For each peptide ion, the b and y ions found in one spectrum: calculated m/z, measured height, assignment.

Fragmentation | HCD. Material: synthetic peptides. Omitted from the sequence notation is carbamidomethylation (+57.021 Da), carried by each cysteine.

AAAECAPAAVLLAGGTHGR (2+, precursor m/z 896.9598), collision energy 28
> 143.081;3.0 "b2"
> 214.119;5.0 "b3"
> 232.140;4.0 "y2"
> 343.161;8.0 "b4"
> 369.199;2.0 "y3"
> 503.192;13.0 "b5"
> 527.268;3.0 "y5"
> 574.229;23.0 "b6"
> 584.290;16.0 "y6"
> 610.349;13.0 "y13++"
> 645.867;5.0 "y14++"
> 655.327;19.0 "y7"
> 671.282;3.0 "b7"
> 725.883;8.0 "y15++"
> 742.319;4.0 "b8"
> 768.411;14.0 "y8"
> 790.404;7.0 "y16++"
> 813.356;6.0 "b9"
> 825.923;9.0 "y17++"
> 881.495;22.0 "y9"
> 912.424;8.0 "b10"
> 980.564;15.0 "y10"
> 1025.508;3.0 "b11"
> 1051.601;10.0 "y11"
> 1122.638;5.0 "y12"
> 1138.593;3.0 "b12"
> 1209.630;2.0 "b13"
> 1219.691;100.0 "y13"
> 1290.728;16.0 "y14"
> 1450.758;7.0 "y15"

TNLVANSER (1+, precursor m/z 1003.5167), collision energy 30
> 175.119;100.0 "y1"
> 216.098;50.0 "b2"
> 304.162;11.0 "y2"
> 329.182;76.0 "b3"
> 391.194;9.0 "y3"
> 428.250;35.0 "b4"
> 499.287;14.0 "b5"
> 576.274;12.0 "y5"
> 613.330;10.0 "b6"
> 788.426;9.0 "y7"

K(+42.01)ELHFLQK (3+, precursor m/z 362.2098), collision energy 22
> 147.113;32.0 "y1"
> 268.166;34.0 "y4++"
> 275.171;17.0 "y2"
> 275.653;75.0 "b4++"
> 300.155;31.0 "b2"
> 336.695;52.0 "y5++"
> 349.187;36.0 "b5++"
> 388.255;50.0 "y3"
> 393.237;100.0 "y6++"
> 405.729;14.0 "b6++"
> 413.239;26.0 "b3"
> 457.758;91.0 "y7++"
> 469.758;18.0 "b7++"
> 535.324;95.0 "y4"
> 550.298;58.0 "b4"
> 672.383;16.0 "y5"
> 697.367;27.0 "b5"
> 810.451;30.0 "b6"

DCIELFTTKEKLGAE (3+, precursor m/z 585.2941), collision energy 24
> 148.060;7.0 "y1"
> 276.065;44.0 "b2"
> 389.149;4.0 "b3"
> 488.769;4.0 "y9++"
> 518.192;3.0 "b4"
> 562.303;10.0 "y10++"
> 618.845;15.0 "y11++"
> 631.276;1.0 "b5"
> 646.341;2.0 "y6"
> 683.367;72.0 "y12++"
> 739.909;100.0 "y13++"
> 774.436;1.0 "y7"
> 976.531;2.0 "y9"

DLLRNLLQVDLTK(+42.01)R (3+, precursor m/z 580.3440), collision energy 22
> 175.119;3.0 "y1"
> 229.118;9.0 "b2"
> 280.182;3.0 "y4++"
> 337.695;5.0 "y5++"
> 342.202;2.0 "b3"
> 345.224;10.0 "y2"
> 363.219;26.0 "b6++"
> 387.229;26.0 "y6++"
> 419.761;34.0 "b7++"
> 446.272;39.0 "y3"
> 451.259;23.0 "y7++"
> 483.790;80.0 "b8++"
> 498.303;2.0 "b4"
> 507.801;5.0 "y8++"
> 533.324;26.0 "b9++"
> 559.356;33.0 "y4"
> 590.838;23.0 "b10++"
> 612.346;4.0 "b5"
> 647.380;4.0 "b11++"
> 674.383;100.0 "y5"
> 697.904;4.0 "b12++"
> 699.415;6.0 "y11++"
> 725.430;48.0 "b6"
> 755.957;20.0 "y12++"
> 773.452;73.0 "y6"
> 838.515;53.0 "b7"
> 901.510;44.0 "y7"
> 966.573;47.0 "b8"
> 1014.594;2.0 "y8"
> 1065.641;5.0 "b9"
> 1180.668;8.0 "b10"

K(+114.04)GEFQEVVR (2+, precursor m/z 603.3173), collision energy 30
> 175.119;34.0 "y1"
> 274.187;21.0 "y2"
> 300.167;17.0 "b2"
> 373.256;18.0 "y3"
> 429.209;24.0 "b3"
> 502.298;28.0 "y4"
> 576.278;9.0 "b4"
> 630.357;34.0 "y5"
> 704.336;6.0 "b5"
> 777.425;67.0 "y6"
> 833.379;7.0 "b6"
> 906.468;64.0 "y7"
> 932.447;8.0 "b7"
> 963.489;100.0 "y8"
> 1031.516;6.0 "b8"

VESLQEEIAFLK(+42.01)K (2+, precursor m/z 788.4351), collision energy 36
> 147.113;12.0 "y1"
> 229.118;87.0 "b2"
> 316.150;53.0 "b3"
> 317.218;100.0 "y2"
> 429.234;4.0 "b4"
> 430.302;47.0 "y3"
> 574.322;2.0 "y9++"
> 577.371;47.0 "y4"
> 648.408;51.0 "y5"
> 686.336;1.0 "b6"
> 761.492;22.0 "y6"
> 890.535;21.0 "y7"
> 1019.577;29.0 "y8"
> 1147.636;16.0 "y9"
> 1260.720;4.0 "y10"
> 1347.752;7.0 "y11"

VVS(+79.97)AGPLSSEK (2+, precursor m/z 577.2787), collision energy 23
> 147.113;5.0 "y1"
> 199.144;50.0 "b2"
> 276.155;1.0 "y2"
> 330.682;2.0 "y6++"
> 363.187;6.0 "y3"
> 366.142;11.0 "b3"
> 437.180;1.0 "b4"
> 450.219;12.0 "y4"
> 478.210;2.0 "y9++"
> 494.201;4.0 "b5"
> 527.744;21.0 "y10++"
> 660.356;19.0 "y6"
> 704.338;2.0 "b7"
> 717.378;37.0 "y7"
> 788.415;16.0 "y8"
> 955.413;100.0 "y9"
> 1054.482;5.0 "y10"

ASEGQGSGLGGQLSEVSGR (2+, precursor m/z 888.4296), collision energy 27
> 159.076;4.0 "b2"
> 175.119;4.0 "y1"
> 232.140;14.0 "y2"
> 288.119;3.0 "b3"
> 319.172;44.0 "y3"
> 345.140;5.0 "b4"
> 418.241;21.0 "y4"
> 473.199;9.0 "b5"
> 530.221;5.0 "b6"
> 547.283;16.0 "y5"
> 617.253;4.0 "b7"
> 634.315;38.0 "y6"
> 652.334;5.0 "y14++"
> 674.274;5.0 "b8"
> 716.363;6.0 "y15++"
> 744.874;18.0 "y16++"
> 747.400;22.0 "y7"
> 787.358;9.0 "b9"
> 809.395;8.0 "y17++"
> 844.380;4.0 "b10"
> 852.911;4.0 "y18++"
> 875.458;8.0 "y8"
> 901.401;2.0 "b11"
> 932.480;24.0 "y9"
> 989.501;100.0 "y10"
> 1029.460;5.0 "b12"
> 1102.585;18.0 "y11"
> 1142.544;6.0 "b13"
> 1159.607;45.0 "y12"
> 1229.576;3.0 "b14"
> 1246.639;23.0 "y13"
> 1303.660;56.0 "y14"
> 1358.618;1.0 "b15"
> 1431.719;4.0 "y15"
> 1457.687;4.0 "b16"
> 1488.740;5.0 "y16"

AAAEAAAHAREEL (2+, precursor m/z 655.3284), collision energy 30
> 143.081;34.0 "b2"
> 214.119;35.0 "b3"
> 343.161;35.0 "b4"
> 414.198;32.0 "b5"
> 448.733;31.0 "y8++"
> 484.251;44.0 "y9++"
> 485.235;22.0 "b6"
> 525.260;28.0 "b11++"
> 546.288;22.0 "y4"
> 548.773;27.0 "y10++"
> 556.273;18.0 "b7"
> 584.291;65.0 "y11++"
> 589.781;100.0 "b12++"
> 617.325;43.0 "y5"
> 619.810;24.0 "y12++"
> 693.331;25.0 "b8"
> 754.384;99.0 "y6"
> 825.421;91.0 "y7"
> 896.458;84.0 "y8"
> 967.496;68.0 "y9"